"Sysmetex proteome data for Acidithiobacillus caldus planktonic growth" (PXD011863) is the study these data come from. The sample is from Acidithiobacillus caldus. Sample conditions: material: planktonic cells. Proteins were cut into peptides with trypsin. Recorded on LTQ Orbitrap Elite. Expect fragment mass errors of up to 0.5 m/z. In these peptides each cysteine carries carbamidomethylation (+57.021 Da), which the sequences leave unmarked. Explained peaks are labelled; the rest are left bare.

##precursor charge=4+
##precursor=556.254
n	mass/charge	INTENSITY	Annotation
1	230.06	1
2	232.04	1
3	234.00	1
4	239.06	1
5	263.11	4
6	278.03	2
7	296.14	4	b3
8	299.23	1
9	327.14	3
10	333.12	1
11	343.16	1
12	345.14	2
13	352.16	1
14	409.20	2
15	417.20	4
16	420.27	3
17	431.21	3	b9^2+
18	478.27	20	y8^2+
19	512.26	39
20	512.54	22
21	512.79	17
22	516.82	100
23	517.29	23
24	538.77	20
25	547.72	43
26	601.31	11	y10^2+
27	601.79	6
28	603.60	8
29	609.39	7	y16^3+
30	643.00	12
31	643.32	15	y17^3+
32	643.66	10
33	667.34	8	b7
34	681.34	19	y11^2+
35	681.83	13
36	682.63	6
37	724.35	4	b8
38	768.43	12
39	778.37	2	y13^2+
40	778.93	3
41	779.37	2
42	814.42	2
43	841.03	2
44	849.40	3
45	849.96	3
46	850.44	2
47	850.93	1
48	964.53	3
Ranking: {"TGHTQAAGHCMDTTIDRHGR": "secure, 99%"}
Theoretical neutral mass: 2220.9865 Da
Intensity explained: 20%
Backbone bonds with an ion: 7 of 19
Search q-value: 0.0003
Protein: serine-type D-Ala-D-Ala carboxypeptidase (BAE27_11605, A0A1E7YKR7)
Precursor neutral mass: 2220.987 Da
Order not fixed by the main ion series: T1-H3, Q5-A7, M11-D12, T13-R20